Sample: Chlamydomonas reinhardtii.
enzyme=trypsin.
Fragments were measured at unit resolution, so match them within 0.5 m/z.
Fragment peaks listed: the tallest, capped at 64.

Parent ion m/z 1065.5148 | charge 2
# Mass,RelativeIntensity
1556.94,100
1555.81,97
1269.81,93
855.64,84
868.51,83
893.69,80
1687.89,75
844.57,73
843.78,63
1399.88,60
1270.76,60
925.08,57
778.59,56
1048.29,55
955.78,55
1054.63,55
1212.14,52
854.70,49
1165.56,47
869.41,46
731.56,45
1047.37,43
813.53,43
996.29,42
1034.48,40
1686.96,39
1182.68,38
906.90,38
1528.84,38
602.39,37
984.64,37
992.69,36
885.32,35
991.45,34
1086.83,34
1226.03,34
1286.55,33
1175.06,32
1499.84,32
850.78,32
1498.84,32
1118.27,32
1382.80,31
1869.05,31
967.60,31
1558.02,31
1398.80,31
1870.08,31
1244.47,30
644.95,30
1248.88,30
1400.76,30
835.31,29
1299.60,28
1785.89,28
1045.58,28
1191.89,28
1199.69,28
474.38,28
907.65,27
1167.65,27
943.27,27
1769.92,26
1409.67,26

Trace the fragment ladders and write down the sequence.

The precursor sits at m/z 1065.5148 with charge 2+, so the neutral mass is 2129.015 Da.

Starting from water plus a proton (19.018), the y series reads from the C-terminus:
y? 474.38: +455.36 = residues not identified by this step
y? 602.39: +128.01 = K/Q
y? 731.56: +129.17 = E
y? 868.51: +136.95 = H
y? 967.60: +99.09 = V
y? 1054.63: +87.03 = S
y? 1182.68: +128.05 = K/Q
y? 1269.81: +87.13 = S
y? 1498.84: +229.03 = tentatively D + N, or K/Q + T, order unknown
y? 1555.81: +56.97 = G
y? 1686.96: +131.15 = M
y? 1785.89: +98.93 = V
Taking the last y ion from MH+ leaves 344.13 = residues not identified by this step

Start at 1.007 (a proton) and follow the b series from the N-terminus:
b? 1399.88: +1398.87 = residues not identified by this step
b? 1528.84: +128.96 = E
b? 1769.92: +241.08 = tentatively K/Q + L/I, order unknown
b? 1869.05: +99.13 = V
Final b -> MH+ less water: 242.96 = tentatively D + K/Q, or E + N, or G + W, or R + S, order unknown

Across the two ladders, b 1769.92 to the complement of y 474.38: 113.27 = L/I

Result: [gap 344.13]VMG[gap 229.03]S(K/Q)SVHE(K/Q)LV[gap 242.96], incomplete where a mass is shown. Leu and Ile weigh the same, so both are written L.

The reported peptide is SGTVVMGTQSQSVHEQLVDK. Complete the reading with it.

Gap 344.13 -> SGTV (344.170)
Gap 229.03 -> TQ (229.106)
Gap 242.96 -> DK (243.122)
Calculated mass 2129.042 Da; observed 2129.015 Da.

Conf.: 90%
Matched peaks:
474.38 y4
602.39 y5
731.56 y6
868.51 y7
967.60 y8
1054.63 y9
1182.68 y10
1269.81 y11
1498.84 y13
1555.81 y14
778.59 y14^2+
1686.96 y15
1785.89 y16
893.69 y16^2+
943.27 y17^2+
1399.88 b14
1528.84 b15
1769.92 b17
1869.05 b18
835.31 y15-H2O^2+
869.41 y7 13C
1270.76 y11 13C
1400.76 b14 13C
1499.84 y13 13C
1556.94 y14 13C
1870.08 b18 13C